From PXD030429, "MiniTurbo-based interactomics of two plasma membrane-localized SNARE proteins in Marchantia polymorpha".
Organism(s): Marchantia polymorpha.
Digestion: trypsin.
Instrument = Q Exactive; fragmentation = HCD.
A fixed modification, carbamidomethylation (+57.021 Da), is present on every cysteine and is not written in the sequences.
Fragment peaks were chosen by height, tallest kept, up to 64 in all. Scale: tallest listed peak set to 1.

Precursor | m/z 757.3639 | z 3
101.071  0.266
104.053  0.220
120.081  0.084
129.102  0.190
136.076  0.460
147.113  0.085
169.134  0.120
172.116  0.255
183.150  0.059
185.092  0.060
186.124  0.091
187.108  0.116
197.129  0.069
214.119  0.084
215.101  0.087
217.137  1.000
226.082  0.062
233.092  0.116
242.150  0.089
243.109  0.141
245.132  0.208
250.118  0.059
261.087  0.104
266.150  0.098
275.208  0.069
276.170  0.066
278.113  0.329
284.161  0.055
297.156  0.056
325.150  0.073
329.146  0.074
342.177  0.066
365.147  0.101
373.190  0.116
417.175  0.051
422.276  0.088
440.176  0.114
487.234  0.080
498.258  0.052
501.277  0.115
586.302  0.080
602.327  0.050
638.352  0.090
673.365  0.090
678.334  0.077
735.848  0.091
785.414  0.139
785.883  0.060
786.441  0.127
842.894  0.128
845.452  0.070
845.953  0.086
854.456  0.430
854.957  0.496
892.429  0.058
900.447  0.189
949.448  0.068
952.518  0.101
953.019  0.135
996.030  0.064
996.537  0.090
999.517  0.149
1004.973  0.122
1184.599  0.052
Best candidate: MIQNVDVDGNGQVDFSEFKK
Match confidence: 0.99
Precursor error: +0.6 ppm | Intensity explained: 44% | Observed mass: 2269.070 Da | Order not shown by the fragments: M1-I2, D6-V7, G9-N10, G11-Q12, S16-E17
Explained peaks:
147.11: y1 +K
275.21: y2 +K
422.28: y3 +F
638.35: y5 +SE
785.41: y6 +F
900.45: y7 +D
999.52: y8 +V
1184.60: y10 +GQ
678.33: y12++ +GN
735.85: y13++ +D
842.89: y15++ +DV
892.43: y16++ +V
949.45: y17++ +N
245.13: b2 +MI
373.19: b3 +Q
487.23: b4 +N
586.30: b5 +V
129.10: y1-H2O
1004.97: y18-NH3++
217.14: a2
329.15: internal NVD
342.18: internal QNV
101.07: Q immonium
104.05: M immonium
120.08: F immonium
Further peaks fit a co-eluting peptide: YNSPVPITADHTSVLATPQTR, 3+, precursor 756.73. Ions: b2 278.11, b3 365.15, y4 501.28, y5 602.33, y6 673.37